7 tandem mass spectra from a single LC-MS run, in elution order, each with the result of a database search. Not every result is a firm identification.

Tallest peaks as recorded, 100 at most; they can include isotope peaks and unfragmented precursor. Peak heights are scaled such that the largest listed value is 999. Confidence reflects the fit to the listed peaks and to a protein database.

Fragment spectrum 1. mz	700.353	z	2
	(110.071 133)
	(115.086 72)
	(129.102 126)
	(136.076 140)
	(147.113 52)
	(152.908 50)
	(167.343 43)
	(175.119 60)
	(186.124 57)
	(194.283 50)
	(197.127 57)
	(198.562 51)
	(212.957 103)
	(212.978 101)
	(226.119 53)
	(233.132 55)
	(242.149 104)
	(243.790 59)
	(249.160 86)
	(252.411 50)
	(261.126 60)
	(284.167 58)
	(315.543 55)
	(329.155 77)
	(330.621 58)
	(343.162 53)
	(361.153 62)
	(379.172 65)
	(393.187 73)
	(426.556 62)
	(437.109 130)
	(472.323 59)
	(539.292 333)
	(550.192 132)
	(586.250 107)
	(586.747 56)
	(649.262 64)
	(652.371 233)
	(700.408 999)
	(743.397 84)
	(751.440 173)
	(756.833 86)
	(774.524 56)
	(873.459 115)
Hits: {"NNGC(+47.98)LVVLPGTHK": "good"}
Peak labels: 110.071 immonium H, 129.102 y1-H2O+, 147.113 y1+, 284.167 y2+, 393.187 internal PGTH, 437.109 b4+, 539.292 y5+, 550.192 b5+, 649.262 b6+, 652.371 y6+, 751.440 y7+

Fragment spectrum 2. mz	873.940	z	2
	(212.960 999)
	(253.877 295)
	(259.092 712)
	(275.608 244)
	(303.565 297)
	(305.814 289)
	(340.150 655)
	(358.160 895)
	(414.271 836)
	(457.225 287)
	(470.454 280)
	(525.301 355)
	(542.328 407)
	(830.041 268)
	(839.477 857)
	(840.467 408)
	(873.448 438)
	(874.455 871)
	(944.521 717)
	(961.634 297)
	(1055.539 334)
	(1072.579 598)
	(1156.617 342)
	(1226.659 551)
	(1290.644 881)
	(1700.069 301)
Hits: {"EEVVAM(+15.99)QSW(+15.99)LQGPLK": "fair"}
Peak labels: 259.092 b2+, 340.150 b3-H2O+, 358.160 b3+, 414.271 y4+, 457.225 b4+, 525.301 y5-NH3+, 542.328 y5+, 840.467 y7-NH3+, 944.521 y8+, 1055.539 y9-NH3+, 1072.579 y9+, 1290.644 y11+

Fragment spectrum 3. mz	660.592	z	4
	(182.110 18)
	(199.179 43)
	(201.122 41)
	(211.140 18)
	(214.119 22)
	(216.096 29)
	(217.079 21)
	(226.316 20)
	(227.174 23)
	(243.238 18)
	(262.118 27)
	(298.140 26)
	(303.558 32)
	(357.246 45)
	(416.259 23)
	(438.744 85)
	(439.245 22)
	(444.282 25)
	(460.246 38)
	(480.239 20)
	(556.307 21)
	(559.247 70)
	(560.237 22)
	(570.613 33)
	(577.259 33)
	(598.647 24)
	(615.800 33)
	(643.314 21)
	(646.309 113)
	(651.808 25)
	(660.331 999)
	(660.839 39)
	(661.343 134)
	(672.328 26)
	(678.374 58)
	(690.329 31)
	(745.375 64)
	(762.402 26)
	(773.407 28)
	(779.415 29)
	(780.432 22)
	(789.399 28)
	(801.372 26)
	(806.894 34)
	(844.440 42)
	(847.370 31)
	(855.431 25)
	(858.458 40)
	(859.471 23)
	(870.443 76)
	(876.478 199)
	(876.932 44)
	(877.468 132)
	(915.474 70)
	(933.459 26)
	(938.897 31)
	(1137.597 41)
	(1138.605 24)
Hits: {"ESVNFLESQQNM(+15.99)LLIPTSFSPLK as its M+1 isotope": "good"}
Peak labels: 217.079 b2+, 298.140 b3-H2O+, 357.246 y3+, 438.744 y8++, 439.245 y8++ 13C, 444.282 y4+, 559.247 b5-H2O+, 560.237 b5-NH3+, 577.259 b5+, 660.331 precursor++++, 672.328 b6-H2O+, 678.374 y6+, 690.329 b6+, 762.402 y7-NH3+, 779.415 y7+, 801.372 b7-H2O+, 858.458 y8-H2O+, 876.478 y8+

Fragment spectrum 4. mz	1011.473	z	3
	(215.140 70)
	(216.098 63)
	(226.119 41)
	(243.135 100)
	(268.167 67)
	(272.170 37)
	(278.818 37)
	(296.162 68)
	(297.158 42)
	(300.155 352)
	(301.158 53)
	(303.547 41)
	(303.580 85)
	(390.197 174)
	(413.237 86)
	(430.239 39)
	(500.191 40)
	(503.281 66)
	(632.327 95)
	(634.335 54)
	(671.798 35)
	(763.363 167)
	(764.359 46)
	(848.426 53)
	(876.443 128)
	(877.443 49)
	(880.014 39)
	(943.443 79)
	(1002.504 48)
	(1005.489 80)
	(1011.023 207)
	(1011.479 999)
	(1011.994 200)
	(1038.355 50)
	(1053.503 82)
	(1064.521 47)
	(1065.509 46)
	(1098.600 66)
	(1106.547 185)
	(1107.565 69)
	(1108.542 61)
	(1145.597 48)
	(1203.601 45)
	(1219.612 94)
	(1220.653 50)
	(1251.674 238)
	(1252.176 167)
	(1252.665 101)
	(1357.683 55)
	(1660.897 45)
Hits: {"GIEIPEGTDYEMDSQFLTEIMEINEK as its M+1 isotope": "good"}
Peak labels: 215.140 internal LT, 216.098 internal SQ, 243.135 y4-H2O++, 300.155 b3+, 301.158 b3+ 13C, 390.197 y3+, 413.237 b4+, 503.281 y4+, 632.327 y5+, 763.363 y6+, 764.359 y6+ 13C, 876.443 y7+, 877.443 y7+ 13C, 1005.489 y8+, 1106.547 y9+, 1219.612 y10+

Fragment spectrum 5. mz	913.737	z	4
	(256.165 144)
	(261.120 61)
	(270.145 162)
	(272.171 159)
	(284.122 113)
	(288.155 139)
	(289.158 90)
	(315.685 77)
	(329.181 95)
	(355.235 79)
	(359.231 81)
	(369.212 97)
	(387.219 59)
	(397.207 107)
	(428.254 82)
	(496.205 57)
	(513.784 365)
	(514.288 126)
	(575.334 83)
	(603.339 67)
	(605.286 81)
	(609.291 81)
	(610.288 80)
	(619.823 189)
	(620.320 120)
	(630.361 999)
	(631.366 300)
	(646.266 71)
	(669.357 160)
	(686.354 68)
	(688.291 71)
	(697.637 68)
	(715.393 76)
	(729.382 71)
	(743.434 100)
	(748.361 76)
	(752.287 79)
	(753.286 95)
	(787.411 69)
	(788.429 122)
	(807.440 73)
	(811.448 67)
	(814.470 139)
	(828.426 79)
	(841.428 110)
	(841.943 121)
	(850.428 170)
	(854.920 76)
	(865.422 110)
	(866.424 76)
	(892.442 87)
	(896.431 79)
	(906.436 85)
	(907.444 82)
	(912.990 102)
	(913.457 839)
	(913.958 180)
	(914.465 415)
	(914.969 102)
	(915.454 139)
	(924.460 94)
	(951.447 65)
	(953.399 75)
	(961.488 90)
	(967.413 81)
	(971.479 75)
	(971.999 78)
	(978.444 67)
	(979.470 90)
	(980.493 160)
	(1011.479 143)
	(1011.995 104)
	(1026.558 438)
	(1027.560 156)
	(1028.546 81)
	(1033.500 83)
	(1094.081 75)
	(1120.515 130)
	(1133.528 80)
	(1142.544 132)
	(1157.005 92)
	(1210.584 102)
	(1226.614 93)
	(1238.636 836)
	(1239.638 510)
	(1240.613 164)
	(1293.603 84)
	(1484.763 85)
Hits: {"SSLVSQIFVHGESLQSFLVGVVVPDPDALPPFAAK as its M+1 isotope": "fair", "SSLVSQIFVHGESLQ(+0.98)SFLVGVVVPDPDALPPFAAK": "speculative"}
Peak labels for the first candidate: 256.165 internal VGV, 270.145 b3-H2O+, 284.122 internal PDA, 288.155 b3+, 315.685 y6++, 329.181 internal SQI, 355.235 internal VGVV, 369.212 b4-H2O+, 387.219 b4+, 397.207 internal PDAL, 496.205 internal PDPDA, 513.784 y10++, 514.288 y10++ 13C, 619.823 y12++, 620.320 y12++ 13C, 630.361 y6+, 631.366 y6+ 13C, 669.357 y13++, 686.354 b13++, 715.393 b7+, 743.434 y7+, 788.429 y16-NH3++, 814.470 y8+, 841.428 b16-H2O++, 850.428 b16++, 915.454 b17-NH3++, 971.999 b18-NH3++, 980.493 b18++, 1026.558 y10+, 1027.560 y10+ 13C, 1238.636 y12+, 1239.638 y12+ 13C, 1484.763 b14+

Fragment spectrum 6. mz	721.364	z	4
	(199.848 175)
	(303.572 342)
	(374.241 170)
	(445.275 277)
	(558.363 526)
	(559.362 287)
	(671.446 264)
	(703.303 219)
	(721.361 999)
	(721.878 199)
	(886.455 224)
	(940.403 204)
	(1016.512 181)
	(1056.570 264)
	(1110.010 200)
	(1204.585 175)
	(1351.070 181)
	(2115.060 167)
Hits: {"AGLTMNDIDVFEFHEAFSGQILANLK as its M+2 isotope": "tentative"}
Peak labels: 374.241 y3+, 445.275 y4+, 558.363 y5+, 559.362 y5+ 13C, 671.446 y6+, 703.303 b7+

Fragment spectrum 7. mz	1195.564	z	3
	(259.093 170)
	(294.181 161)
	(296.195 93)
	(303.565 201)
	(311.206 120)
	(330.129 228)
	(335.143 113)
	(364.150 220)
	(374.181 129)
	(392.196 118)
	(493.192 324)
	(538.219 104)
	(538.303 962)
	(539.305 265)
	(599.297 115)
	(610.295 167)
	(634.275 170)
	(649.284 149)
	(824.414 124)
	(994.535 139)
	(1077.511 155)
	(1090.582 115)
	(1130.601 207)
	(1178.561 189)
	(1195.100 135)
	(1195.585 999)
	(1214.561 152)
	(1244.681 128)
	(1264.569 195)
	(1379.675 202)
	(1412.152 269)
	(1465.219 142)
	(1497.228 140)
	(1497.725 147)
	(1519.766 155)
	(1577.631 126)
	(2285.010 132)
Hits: {"YAEEVGIFFTASGMDEM(+15.99)AVEFLHELNVPFFK as its M+1 isotope": "speculative", "YAEEVGIFFTASGM(+15.99)DEMAVEFLHELNVPFFK as its M+1 isotope": "speculative", "YAEEVGIFFTASGM(+15.99)DEMAVEFLHELN(+0.98)VPFFK": "speculative"}
Peak labels for the first candidate: 294.181 y2+, 330.129 internal AEE, 364.150 b3+, 392.196 internal PFF, 493.192 b4+, 538.303 y4+, 539.305 y4+ 13C, 649.284 b6+, 1130.601 y9+, 1178.561 y20++

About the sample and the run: Sample: Bos taurus. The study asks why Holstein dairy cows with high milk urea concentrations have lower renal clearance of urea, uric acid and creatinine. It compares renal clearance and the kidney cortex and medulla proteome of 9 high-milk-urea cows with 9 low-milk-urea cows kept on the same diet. The sample: strain: German Holstein; material: kidney cortex and medulla; medium: total mixed ration, 15% crude protein. The proteins underwent trypsin digestion. Spectra from Q Exactive HF.